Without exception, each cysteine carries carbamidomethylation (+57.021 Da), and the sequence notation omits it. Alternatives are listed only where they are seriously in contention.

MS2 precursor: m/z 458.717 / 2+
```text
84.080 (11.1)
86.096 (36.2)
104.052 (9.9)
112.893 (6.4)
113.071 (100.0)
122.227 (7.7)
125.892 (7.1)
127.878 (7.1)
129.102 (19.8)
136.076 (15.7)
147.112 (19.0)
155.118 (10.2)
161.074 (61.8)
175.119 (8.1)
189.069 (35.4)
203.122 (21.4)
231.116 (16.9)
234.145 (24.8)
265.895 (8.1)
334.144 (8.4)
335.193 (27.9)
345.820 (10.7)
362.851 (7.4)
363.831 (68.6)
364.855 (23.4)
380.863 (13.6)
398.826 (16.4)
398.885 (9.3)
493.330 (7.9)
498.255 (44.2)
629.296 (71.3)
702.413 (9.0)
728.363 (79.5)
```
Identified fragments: 84.08 (immonium K-17); 104.05 (immonium M); 129.10 (y_1-18); 136.08 (immonium Y); 147.11 (y_1); 161.07 (a_2); 189.07 (b_2); 203.12 (int(MV-28)); 231.12 (int(MV)); 234.15 (y_2); 335.19 (y_3); 498.26 (y_4); 629.30 (y_5); 728.36 (y_6)
Top candidate: GMVMYTSK
Assignment confidence: 99%
Molecular formula: C39H65N9O12S2 | Share of listed intensity explained: 56% | Backbone bonds with an ion: 6 of 7 | Neutral mass: 915.419 Da

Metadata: The sample was digested using trypsin. Source instrument: LTQ Orbitrap. Charge deconvolution was applied to those fragments whose charge was readable.